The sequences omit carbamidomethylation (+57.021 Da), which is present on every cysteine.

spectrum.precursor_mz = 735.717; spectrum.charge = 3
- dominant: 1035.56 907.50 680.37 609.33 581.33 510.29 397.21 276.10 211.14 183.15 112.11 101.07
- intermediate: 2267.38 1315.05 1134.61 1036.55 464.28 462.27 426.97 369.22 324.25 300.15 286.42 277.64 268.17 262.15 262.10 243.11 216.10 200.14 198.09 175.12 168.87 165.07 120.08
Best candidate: (+26.02)-LAGELASQM(+15.99)QVQNIAFSLSR
Conf.: 90%
Mods: an acetaldehyde adduct on the N-terminus and oxidation on M9
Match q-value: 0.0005
Precursor neutral mass: 2204.129 Da
Fragment annotation:
397.21 b4
680.37 y6
183.15 a2
211.14 b2
510.29 b5
1035.56 y9
907.50 y8
101.07 imm Q
276.10 internal-QM(+15.99)
609.33 y5
112.11 a1
581.33 b6
175.12 y1
268.17 b3
262.15 y2
243.11 internal-QN
462.27 y4
369.22 a4
198.09 internal-SQ-H2O
216.10 internal-SQ
120.08 imm F
300.15 internal-GEL

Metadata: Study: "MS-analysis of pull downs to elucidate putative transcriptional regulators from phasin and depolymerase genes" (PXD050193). Taxon: Cupriavidus necator H16. Sample details: strain: Re2058/pCB113 (derived from H16); material: promoter pull-down eluate from crude protein extract; medium: mineral salts medium with canola oil and urea; treatment: promoter DNA pull-down. The protease here was trypsin. Data acquired on Q Exactive HF. These are deconvoluted peaks, so an ion of higher charge, the precursor included, can appear at its 1+ m/z.